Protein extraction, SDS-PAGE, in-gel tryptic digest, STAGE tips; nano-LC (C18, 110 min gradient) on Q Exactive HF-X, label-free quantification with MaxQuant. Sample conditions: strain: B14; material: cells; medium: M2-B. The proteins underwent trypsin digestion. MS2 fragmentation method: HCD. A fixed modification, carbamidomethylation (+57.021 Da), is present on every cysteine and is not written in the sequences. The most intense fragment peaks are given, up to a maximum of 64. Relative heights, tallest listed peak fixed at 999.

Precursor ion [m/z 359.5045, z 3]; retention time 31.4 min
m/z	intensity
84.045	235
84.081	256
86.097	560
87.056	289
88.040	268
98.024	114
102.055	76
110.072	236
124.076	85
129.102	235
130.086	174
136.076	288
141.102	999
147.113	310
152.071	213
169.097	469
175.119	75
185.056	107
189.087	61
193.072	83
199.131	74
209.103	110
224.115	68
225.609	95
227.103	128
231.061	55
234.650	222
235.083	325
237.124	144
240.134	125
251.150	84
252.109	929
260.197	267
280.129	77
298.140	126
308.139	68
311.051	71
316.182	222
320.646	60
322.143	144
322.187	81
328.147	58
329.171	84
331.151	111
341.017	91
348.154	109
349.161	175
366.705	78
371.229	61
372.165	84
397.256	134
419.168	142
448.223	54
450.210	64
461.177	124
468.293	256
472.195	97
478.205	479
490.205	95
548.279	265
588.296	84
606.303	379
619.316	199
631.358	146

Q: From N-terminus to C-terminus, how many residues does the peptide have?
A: Length: 9 residues.

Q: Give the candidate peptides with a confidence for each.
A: NDDTYAHLK - 99%

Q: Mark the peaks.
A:
| m/z | ion |
|---|---|
| 147.11 | y1 |
| 260.20 | y2 |
| 397.26 | y3 |
| 199.13 | y3++ |
| 468.29 | y4 |
| 234.65 | y4++ |
| 631.36 | y5 |
| 316.18 | y5++ |
| 366.71 | y6++ |
| 129.10 | y1-H2O |
| 130.09 | y1-NH3 |
| 87.06 | a1 |
| 322.19 | internal AHL |
| 372.17 | internal YAH |
| 84.08 | imm K-NH3 |
| 86.10 | imm L/I |
| 88.04 | imm D |
| 110.07 | imm H |
| 136.08 | imm Y |